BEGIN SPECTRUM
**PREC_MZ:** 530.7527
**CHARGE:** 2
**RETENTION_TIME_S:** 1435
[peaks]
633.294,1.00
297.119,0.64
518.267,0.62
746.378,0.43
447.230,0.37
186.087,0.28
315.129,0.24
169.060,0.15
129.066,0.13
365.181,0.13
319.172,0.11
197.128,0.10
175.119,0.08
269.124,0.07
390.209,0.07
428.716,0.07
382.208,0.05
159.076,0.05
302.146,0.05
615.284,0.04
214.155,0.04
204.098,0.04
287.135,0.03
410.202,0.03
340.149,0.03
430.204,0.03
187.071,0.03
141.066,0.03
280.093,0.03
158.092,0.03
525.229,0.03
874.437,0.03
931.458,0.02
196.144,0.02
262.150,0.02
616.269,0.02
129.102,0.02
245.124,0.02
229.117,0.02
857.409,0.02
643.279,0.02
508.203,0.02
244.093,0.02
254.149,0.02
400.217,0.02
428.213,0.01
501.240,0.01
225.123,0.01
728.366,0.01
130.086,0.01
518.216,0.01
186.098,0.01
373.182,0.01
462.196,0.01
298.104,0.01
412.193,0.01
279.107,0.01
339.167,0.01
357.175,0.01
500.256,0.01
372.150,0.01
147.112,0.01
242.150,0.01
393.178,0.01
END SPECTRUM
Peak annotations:
175.119	y1 +R
262.150	y2 +S
319.172	y3 +G
390.209	y4 +A
447.230	y5 +G
518.267	y6 +A
633.294	y7 +D
746.378	y8 +I
874.437	y9 +Q
931.458	y10 +G
187.071	b2 +EG
315.129	b3 +Q
428.213	b4 +I
158.092	y1-NH3
245.124	y2-NH3
302.146	y3-NH3
373.182	y4-NH3
430.204	y5-NH3
500.256	y6-H2O
501.240	y6-NH3
615.284	y7-H2O
616.269	y7-NH3
728.366	y8-H2O
365.181	y8-NH3++
857.409	y9-NH3
428.716	y9-H2O++
169.060	b2-H2O
297.119	b3-H2O
298.104	b3-NH3
410.202	b4-H2O
525.229	b5-H2O
159.076	a2
287.135	a3
400.217	a4
129.066	int AG
186.087	int GQ
214.155	int QI-CO
229.117	int ID
242.150	int QI
244.093	int DAG
357.175	int QID
Sequence: EGQIDAGAGSR
Assignment confidence: 99%
Calculated mass: 1059.4945 Da
Precursor error: -3.4 ppm
Backbone bonds with an ion: 10 of 10
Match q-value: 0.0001
Measured neutral mass: 1059.491 Da
Residues whose order the peaks leave open: none

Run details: Organism of origin: Marchantia polymorpha. The peptides come from proteins digested with trypsin. Spectra were acquired by HCD fragmentation; the instrument was Orbitrap Exploris 480.